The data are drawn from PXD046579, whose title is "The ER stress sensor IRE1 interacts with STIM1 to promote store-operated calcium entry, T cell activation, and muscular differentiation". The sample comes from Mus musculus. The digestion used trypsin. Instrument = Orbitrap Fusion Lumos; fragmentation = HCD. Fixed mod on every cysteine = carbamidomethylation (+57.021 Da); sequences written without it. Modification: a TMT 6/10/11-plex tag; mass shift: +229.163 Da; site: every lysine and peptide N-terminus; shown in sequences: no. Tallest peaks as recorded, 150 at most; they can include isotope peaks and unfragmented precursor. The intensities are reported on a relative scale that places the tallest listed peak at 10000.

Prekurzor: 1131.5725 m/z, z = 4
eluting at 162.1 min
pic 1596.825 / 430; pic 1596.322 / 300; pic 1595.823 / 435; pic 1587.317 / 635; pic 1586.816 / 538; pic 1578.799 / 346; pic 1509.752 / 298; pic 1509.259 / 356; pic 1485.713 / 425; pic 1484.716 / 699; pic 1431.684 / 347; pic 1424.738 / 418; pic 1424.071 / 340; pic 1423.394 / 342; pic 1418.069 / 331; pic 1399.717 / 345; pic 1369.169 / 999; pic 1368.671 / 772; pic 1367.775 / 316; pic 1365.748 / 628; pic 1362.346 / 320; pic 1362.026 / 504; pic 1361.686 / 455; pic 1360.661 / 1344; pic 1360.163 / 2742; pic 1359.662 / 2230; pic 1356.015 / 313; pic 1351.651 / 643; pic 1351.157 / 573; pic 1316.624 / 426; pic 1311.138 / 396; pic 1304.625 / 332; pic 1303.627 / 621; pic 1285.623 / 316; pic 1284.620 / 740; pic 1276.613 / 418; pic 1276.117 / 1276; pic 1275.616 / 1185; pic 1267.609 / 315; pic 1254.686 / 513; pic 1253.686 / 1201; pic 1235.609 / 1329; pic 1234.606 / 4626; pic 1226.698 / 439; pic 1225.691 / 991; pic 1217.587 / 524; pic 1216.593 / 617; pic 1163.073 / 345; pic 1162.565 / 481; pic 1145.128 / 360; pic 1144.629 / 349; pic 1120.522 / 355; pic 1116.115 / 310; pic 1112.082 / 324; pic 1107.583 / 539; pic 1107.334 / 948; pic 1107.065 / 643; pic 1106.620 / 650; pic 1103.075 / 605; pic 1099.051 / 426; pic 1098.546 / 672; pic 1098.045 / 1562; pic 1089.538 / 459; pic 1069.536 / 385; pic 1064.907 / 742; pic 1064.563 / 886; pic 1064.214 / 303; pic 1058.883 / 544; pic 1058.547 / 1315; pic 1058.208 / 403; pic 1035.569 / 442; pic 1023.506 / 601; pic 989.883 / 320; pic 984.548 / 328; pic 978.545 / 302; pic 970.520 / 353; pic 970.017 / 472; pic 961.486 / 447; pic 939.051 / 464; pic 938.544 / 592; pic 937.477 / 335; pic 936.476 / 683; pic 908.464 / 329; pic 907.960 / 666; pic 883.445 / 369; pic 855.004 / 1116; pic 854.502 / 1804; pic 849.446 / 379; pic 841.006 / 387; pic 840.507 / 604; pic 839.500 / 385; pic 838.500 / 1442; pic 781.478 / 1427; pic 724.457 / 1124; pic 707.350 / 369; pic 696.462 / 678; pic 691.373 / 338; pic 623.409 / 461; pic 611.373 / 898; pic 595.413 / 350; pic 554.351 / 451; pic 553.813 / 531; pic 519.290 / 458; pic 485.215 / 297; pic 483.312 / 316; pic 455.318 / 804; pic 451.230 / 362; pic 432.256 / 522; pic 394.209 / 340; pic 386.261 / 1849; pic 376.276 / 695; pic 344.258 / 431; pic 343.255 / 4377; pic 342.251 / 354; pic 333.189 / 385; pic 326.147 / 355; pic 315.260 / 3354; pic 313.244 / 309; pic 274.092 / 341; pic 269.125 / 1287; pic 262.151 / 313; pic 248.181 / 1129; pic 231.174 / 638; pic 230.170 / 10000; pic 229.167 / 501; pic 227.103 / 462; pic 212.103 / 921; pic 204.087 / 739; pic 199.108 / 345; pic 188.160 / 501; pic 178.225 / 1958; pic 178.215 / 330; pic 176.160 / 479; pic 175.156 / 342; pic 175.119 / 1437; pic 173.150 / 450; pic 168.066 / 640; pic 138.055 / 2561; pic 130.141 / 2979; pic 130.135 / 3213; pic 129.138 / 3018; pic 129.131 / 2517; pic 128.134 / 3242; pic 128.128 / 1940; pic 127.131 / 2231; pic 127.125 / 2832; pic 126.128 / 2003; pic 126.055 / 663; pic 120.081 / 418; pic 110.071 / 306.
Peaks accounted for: 175.119 (y1); 262.151 (y2); 333.189 (y3); 432.256 (y4); 519.290 (y5); 691.373 (y7); 849.446 (y9); 936.476 (y10); 1023.506 (y11); 1234.606 (y13); 343.255 (b1); 554.351 (b3); 611.373 (b4); 724.457 (b5); 781.478 (b6); 838.500 (b7); 1106.620 (b10); 1253.686 (b11); 854.502 (b13++); 938.544 (b15++); 1116.115 (b18++); 1144.629 (b19++); 1120.522 (y12-NH3); 1216.593 (y13-H2O); 1303.627 (y14-H3PO4); 1431.684 (y15-H3PO4); 907.960 (y18-H3PO4++); 1069.536 (y21-H3PO4++); 1098.045 (y22-H3PO4++); 1162.565 (y23-H3PO4++); 1275.616 (y25-H3PO4++); 1311.138 (y26-H3PO4++); 1359.662 (y27-H3PO4++); 1586.816 (y29-H3PO4++); 315.260 (a1); 696.462 (a5); 1225.691 (a11); 199.108 (PE-CO internal); 212.103 (PN internal); 227.103 (PE internal); 269.125 (PNG internal); 326.147 (GGPN internal); 455.318 (PK internal); 623.409 (PKPA internal); 120.081 (Imm-F); 230.170 (cleaved tag); 126.128 (reporter); 127.125 (reporter); 127.131 (reporter); 128.128 (reporter); 128.134 (reporter); 129.131 (reporter); 129.138 (reporter); 130.135 (reporter); 130.141 (reporter); 231.174 (cleaved tag iso1); 344.258 (b1 iso1); 839.500 (b7 iso1); 855.004 (b13++ iso1); 908.464 (y18-H3PO4++ iso1); 937.477 (y10 iso1); 939.051 (b15++ iso1); 1098.546 (y22-H3PO4++ iso1); 1099.051 (y22-H3PO4++ iso2); 1145.128 (b19++ iso1); 1163.073 (y23-H3PO4++ iso1); 1217.587 (y13-H2O iso1); 1226.698 (a11 iso1); 1235.609 (y13 iso1); 1254.686 (b11 iso1); 1276.117 (y25-H3PO4++ iso1); 1276.613 (y25-H3PO4++ iso2); 1304.625 (y14-H3PO4 iso1); 1360.163 (y27-H3PO4++ iso1); 1360.661 (y27-H3PO4++ iso2); 1587.317 (y29-H3PO4++ iso1)
Proposed sequence: LPNGLGGPNGFPKPAPEEGPPELNRQS(ph)PNSSSAATSVASR
Estimated confidence: 99%
Modified residues: phosphorylation on S27; Explained intensity: 69%; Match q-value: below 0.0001; Species: Mus musculus; Neutral mass: 4522.261 Da